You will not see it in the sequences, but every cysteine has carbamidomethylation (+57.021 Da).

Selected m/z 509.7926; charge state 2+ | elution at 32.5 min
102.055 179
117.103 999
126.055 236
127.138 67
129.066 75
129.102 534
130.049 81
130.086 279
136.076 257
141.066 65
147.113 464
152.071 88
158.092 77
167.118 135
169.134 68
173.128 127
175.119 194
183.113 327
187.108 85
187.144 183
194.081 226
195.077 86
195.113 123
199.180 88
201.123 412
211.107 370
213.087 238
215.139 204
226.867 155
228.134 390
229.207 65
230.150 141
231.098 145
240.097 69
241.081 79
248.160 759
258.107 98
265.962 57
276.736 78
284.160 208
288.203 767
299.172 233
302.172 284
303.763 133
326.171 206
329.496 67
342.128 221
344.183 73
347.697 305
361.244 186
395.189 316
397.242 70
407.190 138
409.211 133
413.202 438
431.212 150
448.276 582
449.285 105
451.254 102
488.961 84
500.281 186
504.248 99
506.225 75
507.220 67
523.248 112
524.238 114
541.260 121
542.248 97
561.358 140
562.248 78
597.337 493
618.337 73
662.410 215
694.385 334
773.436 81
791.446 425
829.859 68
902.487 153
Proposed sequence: VQETLSITK
Estimated confidence: 99%
Mods: none | Calculated mass: 1017.5706 Da | Error: +0.0 ppm | Share of listed intensity explained: 37% | Measured neutral mass: 1017.571 Da | Stretches of unproven order: V1-Q2
Peaks accounted for: imm. E at 102.055, y1-H2O at 129.102, y1-NH3 at 130.086, y1 at 147.113, b2-NH3 at 211.107, b2 at 228.134, y2-H2O at 230.150, y2 at 248.160, int TLS-H2O at 284.160, int TLS at 302.172, int ETL-H2O at 326.171, int ETL at 344.183, y3 at 361.244, int ETLS at 431.212, y4 at 448.276, y8-H2O++ at 451.254, y5 at 561.358, y6 at 662.410, y7-H2O at 773.436, y7 at 791.446, y8-NH3 at 902.487

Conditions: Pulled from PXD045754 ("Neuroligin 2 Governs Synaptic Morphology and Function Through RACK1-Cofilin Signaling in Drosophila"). Biological source: Drosophila melanogaster. Sample details: extract: affinity pull-down. Protein cleavage by trypsin. Spectra were acquired by HCD fragmentation; the instrument was Q Exactive.